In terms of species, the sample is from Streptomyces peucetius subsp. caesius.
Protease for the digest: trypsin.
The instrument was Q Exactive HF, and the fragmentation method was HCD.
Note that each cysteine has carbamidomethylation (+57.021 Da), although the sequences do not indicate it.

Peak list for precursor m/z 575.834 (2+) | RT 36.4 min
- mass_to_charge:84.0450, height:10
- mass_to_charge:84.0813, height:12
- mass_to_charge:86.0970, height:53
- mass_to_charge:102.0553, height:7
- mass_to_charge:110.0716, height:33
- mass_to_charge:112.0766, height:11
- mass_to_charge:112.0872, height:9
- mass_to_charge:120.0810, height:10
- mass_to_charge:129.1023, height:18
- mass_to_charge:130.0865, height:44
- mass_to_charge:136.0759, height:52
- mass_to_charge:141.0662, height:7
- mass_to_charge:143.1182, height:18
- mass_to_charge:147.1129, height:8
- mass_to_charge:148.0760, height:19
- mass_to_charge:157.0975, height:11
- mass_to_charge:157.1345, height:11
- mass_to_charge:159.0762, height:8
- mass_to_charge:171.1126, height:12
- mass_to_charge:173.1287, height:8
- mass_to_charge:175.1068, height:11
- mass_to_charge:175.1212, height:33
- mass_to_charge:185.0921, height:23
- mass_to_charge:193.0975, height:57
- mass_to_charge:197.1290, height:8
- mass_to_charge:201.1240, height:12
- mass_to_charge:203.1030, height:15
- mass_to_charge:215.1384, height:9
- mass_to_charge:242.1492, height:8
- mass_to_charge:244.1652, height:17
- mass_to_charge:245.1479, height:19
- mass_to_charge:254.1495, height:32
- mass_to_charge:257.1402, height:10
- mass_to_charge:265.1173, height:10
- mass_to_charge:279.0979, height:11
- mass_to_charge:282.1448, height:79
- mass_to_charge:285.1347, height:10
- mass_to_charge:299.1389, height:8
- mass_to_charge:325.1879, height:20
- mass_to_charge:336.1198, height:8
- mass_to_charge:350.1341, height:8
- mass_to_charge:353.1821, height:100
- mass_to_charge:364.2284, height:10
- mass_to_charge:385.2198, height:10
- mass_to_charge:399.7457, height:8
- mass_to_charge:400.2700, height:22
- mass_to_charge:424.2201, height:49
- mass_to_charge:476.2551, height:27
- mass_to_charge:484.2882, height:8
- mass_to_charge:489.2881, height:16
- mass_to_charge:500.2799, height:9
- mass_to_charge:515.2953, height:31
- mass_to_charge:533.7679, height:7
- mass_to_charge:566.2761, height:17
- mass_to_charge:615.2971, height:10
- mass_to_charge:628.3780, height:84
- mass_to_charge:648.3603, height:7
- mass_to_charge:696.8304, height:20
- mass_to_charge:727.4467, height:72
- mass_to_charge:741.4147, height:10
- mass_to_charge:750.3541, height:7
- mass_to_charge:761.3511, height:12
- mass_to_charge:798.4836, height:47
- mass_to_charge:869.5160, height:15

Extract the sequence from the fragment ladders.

From precursor m/z 575.834 and charge 2+, the neutral mass comes to 1149.653 Da.

y series, read from the C-terminus, beginning at water plus a proton (19.018):
y1 147.1129: +128.0951 = K
y2 244.1652: +97.0523 = P
y3 400.2700: +156.1048 = R
y4 515.2953: +115.0253 = D
y5 628.3780: +113.0827 = L/I
y6 727.4467: +99.0687 = V
y7 798.4836: +71.0369 = A
y8 869.5160: +71.0324 = A
Last y -> MH+ (whole peptide): 281.14 = a gap, left open

b ions, from the N-terminus, starting at a proton (1.007):
b? 282.1448: +281.1375 = a gap, left open
b? 353.1821: +71.0373 = A
b? 424.2201: +71.0380 = A

From these steps alone: [gap 281.1375]AAVLDRPK. Leu and Ile weigh the same, so both are written L.

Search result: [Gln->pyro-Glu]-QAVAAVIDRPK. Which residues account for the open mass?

The gap of 281.1375 is [Gln->pyro-Glu]-QAV, calculated 281.138.
The whole peptide comes to 1149.651 Da, against 1149.653 measured.

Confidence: 0.99
What each peak is: 147.11 (y1), 244.17 (y2), 400.27 (y3), 515.30 (y4), 628.38 (y5), 727.45 (y6), 364.23 (y6^2), 798.48 (y7), 399.75 (y7^2), 869.52 (y8), 282.14 (b3), 353.18 (b4), 424.22 (b5), 129.10 (y1-H2O), 130.09 (y1-NH3), 265.12 (b3-NH3), 84.05 (a1), 254.15 (a3), 325.19 (a4), 143.12 (internal AV-CO), 171.11 (internal AV), 242.15 (internal AVA), 385.22 (internal IDR), 484.29 (internal VIDR), 84.08 (imm K-NH3), 86.10 (imm L/I), 112.09 (imm R-NH3)